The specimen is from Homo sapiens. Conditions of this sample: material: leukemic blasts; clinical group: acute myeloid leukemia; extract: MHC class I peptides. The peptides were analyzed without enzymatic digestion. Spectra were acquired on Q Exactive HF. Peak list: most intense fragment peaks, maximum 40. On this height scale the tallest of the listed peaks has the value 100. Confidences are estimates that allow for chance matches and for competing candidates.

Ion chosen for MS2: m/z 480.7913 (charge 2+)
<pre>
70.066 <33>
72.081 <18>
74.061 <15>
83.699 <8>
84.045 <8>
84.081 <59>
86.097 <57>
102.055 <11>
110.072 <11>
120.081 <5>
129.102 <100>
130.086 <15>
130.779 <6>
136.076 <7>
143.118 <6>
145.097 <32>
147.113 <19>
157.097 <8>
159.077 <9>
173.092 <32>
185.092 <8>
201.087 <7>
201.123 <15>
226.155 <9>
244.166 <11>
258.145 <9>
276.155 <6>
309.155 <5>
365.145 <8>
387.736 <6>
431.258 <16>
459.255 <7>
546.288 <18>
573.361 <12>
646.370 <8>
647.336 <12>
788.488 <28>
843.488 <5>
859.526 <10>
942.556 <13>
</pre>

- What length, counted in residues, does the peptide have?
  The peptide has 9 residues.

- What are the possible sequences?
  1) TASKAIIEK | firm

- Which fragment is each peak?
  - y1, 147.113
- y2, 276.155
- y5, 573.361
- y7, 788.488
- y8, 859.526
- b2, 173.092
- b5, 459.255
- y1-18, 129.102
- y1-17, 130.086
- y2-18, 258.145
- a1, 74.061
- a2, 145.097
- a5, 431.258
- Imm-E-18, 84.045
- Imm-K-17, 84.081
- Imm-L/I, 86.097
- Imm-E, 102.055

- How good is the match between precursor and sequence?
  The calculated m/z equals 480.7898; accordingly, the error equals +3.0 ppm.